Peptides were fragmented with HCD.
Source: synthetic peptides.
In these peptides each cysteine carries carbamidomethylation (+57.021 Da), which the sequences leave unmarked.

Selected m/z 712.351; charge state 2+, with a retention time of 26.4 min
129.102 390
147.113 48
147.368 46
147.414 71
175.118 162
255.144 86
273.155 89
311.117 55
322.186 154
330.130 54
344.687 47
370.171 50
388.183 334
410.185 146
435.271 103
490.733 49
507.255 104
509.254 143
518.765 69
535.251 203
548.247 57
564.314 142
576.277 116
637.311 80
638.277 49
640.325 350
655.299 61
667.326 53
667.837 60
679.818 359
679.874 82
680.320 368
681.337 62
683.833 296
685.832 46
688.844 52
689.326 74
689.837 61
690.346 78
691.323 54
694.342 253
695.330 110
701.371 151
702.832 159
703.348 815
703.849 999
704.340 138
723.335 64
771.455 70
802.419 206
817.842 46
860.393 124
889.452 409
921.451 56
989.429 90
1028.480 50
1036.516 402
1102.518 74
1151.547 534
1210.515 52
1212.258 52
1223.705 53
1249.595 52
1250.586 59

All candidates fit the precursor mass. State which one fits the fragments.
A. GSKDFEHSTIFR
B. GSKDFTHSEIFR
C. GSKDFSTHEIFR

Option C. b and y ions that find a matching peak: 16 for A, 18 for B and 21 for C.

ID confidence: high, 99%
What each peak is: 175.118 = y1; 255.144 = b3-H2O; 273.155 = b3; 322.186 = y2; 370.171 = b4-H2O; 388.183 = b4; 435.271 = y3; 507.255 = a5; 518.765 = y8^2; 535.251 = b5; 564.314 = y4; 576.277 = y9^2; 640.325 = y10^2; 683.833 = y11^2; 701.371 = y5; 703.348 = parent-H2O^2; 703.849 = parent-H2O^2+i; 723.335 = b7; 802.419 = y6; 860.393 = b8; 889.452 = y7; 989.429 = b9; 1036.516 = y8; 1102.518 = b10; 1151.547 = y9; 1249.595 = b11